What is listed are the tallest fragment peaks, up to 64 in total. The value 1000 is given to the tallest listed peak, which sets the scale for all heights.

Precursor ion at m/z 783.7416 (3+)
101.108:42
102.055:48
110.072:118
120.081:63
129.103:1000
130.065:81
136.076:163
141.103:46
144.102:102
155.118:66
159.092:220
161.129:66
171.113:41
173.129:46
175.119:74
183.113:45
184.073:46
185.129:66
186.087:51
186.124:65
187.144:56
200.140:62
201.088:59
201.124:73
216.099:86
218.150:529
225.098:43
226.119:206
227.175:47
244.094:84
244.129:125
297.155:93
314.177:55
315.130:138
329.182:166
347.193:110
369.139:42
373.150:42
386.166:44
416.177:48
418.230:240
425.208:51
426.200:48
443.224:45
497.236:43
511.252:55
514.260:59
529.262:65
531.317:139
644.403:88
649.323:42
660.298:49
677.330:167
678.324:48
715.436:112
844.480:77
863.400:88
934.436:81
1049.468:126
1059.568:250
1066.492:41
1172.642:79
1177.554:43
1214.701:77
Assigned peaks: no ion series assigned
Matches: none found

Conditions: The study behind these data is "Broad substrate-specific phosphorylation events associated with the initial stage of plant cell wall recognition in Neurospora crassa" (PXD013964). The analysed material came from Neurospora crassa. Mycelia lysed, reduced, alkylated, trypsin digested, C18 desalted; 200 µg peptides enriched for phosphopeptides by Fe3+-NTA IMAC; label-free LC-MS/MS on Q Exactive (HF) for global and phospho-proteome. Sample conditions: strain: FGSC 2489; genotype: wild type; medium: Vogel's salts, pre-grown on 2% sucrose; treatment: D-galacturonic acid + L-rhamnose; dose: 1 mM each; time: 2 minute. Proteolysis: trypsin.